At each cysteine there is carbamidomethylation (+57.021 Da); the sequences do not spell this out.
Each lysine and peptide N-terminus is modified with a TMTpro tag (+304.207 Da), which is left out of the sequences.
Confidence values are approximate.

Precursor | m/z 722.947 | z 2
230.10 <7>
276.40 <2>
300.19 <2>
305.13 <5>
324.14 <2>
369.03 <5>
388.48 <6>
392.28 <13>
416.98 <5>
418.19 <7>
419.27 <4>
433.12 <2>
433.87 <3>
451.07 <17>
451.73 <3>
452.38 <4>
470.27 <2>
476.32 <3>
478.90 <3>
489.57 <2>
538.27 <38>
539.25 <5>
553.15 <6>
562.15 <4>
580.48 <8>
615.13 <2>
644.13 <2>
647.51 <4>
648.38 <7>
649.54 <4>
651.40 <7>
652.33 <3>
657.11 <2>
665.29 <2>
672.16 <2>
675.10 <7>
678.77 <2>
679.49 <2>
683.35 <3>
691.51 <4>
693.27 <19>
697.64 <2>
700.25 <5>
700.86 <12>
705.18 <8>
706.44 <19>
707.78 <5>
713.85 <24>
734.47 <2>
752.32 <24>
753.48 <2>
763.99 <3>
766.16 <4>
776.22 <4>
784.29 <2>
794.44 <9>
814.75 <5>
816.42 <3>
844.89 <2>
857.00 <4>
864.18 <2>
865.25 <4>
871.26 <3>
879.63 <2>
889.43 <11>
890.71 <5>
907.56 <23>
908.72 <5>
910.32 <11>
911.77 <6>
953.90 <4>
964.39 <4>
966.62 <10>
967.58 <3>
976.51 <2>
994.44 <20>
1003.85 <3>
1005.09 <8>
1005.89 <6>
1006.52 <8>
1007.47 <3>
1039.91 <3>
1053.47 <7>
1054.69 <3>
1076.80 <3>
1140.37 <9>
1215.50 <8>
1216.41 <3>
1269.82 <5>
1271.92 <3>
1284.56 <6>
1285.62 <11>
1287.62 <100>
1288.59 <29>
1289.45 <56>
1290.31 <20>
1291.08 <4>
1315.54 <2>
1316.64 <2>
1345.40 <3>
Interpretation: SSTLTLSK
Confidence: 0.99
Formula: C51[13C]14H115N11[15N]4O20
Calculated monoisotopic mass: 1443.8794 Da
Share of listed intensity explained: 33%
Backbone bonds with an ion: 7 of 7
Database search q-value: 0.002
Neutral mass: 1443.879 Da
Termini: one end was not made by the enzyme
Fragment matches: y2+ (538.27) | y4+ (752.32) | precursor-H2O++ (713.85) | b6+ (907.56) | b7+ (994.44) | b4+ (693.27) | y1+ or a2+ (451.07) | b1+ (392.28) | b6-H2O+ (889.43) | y6+ (966.62) | b5+ (794.44) | b3+ (580.48) | y3+ (651.40) | y7+ (1053.47) | y2+ isotope (539.25) | b6+ isotope (908.72) | b3-H2O+ (562.15) | y3+ isotope (652.33) | y6+ isotope (967.58) | y4+ isotope (753.48) | b7-H2O+ (976.51) | y4-H2O+ (734.47)

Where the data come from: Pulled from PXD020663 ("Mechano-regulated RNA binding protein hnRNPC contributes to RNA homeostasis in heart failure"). The biological source of the sample is Homo sapiens. Digest: trypsin. Instrument: Orbitrap Fusion Lumos (fragmentation by CID). The fragment scans are low resolution (about ±0.5 m/z).